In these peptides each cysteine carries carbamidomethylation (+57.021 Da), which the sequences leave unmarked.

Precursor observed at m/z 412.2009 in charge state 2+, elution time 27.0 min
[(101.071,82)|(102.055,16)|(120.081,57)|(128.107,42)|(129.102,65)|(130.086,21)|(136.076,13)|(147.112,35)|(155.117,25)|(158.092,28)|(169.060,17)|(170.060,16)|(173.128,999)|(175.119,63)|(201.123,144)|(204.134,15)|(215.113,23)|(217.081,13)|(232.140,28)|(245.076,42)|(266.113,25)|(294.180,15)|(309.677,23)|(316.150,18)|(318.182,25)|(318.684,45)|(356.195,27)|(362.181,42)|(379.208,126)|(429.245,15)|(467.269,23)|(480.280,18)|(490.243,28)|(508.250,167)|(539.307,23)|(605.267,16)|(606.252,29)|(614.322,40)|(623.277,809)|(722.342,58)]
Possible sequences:
- TVDEFGR (prob. 0.99)
PTMs: none
Chemical formula: C35H54N10O13
Theoretical neutral mass: 822.3872 Da
Precursor mass error: +0.1 ppm
Share of listed intensity explained: 82%
Backbone bonds with an ion: 6 of 6
Source protein: 2,4-dienoyl-CoA reductase [(3E)-enoyl-CoA-producing] (AXG93_517s1190, A0A176VKY1)
Location: 85-91
Precursor neutral mass: 822.387 Da
Residues whose order the peaks leave open: none
Ions assigned:
ion	m/z
imm E	102.055
imm F	120.081
y1-NH3	158.092
a2	173.128
y1	175.119
b2	201.123
y2-NH3	215.113
internal DE-CO	217.081
y2	232.140
internal DE	245.076
b3	316.150
y3-NH3	362.181
y3	379.208
y4-H2O	490.243
y4	508.250
y5-H2O	605.267
y5-NH3	606.252
y5	623.277
y6	722.342

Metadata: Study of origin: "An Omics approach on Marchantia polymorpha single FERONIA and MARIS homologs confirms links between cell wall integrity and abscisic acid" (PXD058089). Biological source: Marchantia polymorpha. Recorded for this sample: run type: fraction series; material: thallus with rhizoids; pooled conditions: Tak-1, Tak-2, Mpfer-1, Mpmri-1; extract: strong cation exchange fractionation; fraction: SCX fraction 5. The protease used was trypsin. Fragment spectra were generated by HCD and measured on Q Exactive Plus.